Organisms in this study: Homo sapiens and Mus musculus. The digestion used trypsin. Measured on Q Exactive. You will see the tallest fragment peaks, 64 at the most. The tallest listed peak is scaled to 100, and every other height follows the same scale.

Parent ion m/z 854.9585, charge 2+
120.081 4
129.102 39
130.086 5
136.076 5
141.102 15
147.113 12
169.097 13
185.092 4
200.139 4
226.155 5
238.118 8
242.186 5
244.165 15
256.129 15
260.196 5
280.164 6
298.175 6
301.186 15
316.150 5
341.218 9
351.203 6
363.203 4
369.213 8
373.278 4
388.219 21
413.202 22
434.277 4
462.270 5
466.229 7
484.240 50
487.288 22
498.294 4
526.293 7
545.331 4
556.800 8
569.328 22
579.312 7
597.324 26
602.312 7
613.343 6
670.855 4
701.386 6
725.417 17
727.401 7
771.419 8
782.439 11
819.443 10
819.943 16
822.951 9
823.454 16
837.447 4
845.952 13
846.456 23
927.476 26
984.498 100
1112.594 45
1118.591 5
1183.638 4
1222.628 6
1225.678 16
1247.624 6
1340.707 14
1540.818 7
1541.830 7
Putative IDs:
1. APSLDIKGPEVDVSGPK (almost certain)
Precursor error: -1.1 ppm; Bonds covered: 15 of 16; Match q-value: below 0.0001; Protein: Neuroblast differentiation-associated protein AHNAK (AHNAK, Q09666); Protein's organism: Homo sapiens; Precursor neutral mass: 1707.902 Da; Residues whose order the peaks leave open: P9-E10
Fragment annotation:
129.10 y1-H2O
130.09 y1-NH3
141.10 a2
147.11 y1
169.10 b2
185.09 internal PS
226.16 y2-H2O
238.12 b3-H2O
242.19 internal IK
244.17 y2
256.13 b3
280.16 internal PSL-H2O
298.18 internal PSL
301.19 y3
316.15 internal SLD
341.22 a4
351.20 b4-H2O
369.21 b4
388.22 y4
413.20 internal PSLD
466.23 b5-H2O
484.24 b5
487.29 y5
556.80 y11 2+
569.33 a6
579.31 b6-H2O
597.32 b6
602.31 y6
613.34 y12 2+
670.86 y13 2+
701.39 y7
725.42 b7
727.40 y14 2+
782.44 b8
819.44 y16 2+
819.94 y16 2+ M+1
845.95 prec-H2O 2+
846.46 prec-H2O 2+ M+1
927.48 y9
984.50 y10
1112.59 y11
1222.63 b12
1225.68 y12
1340.71 y13
1540.82 y15
1541.83 y15 M+1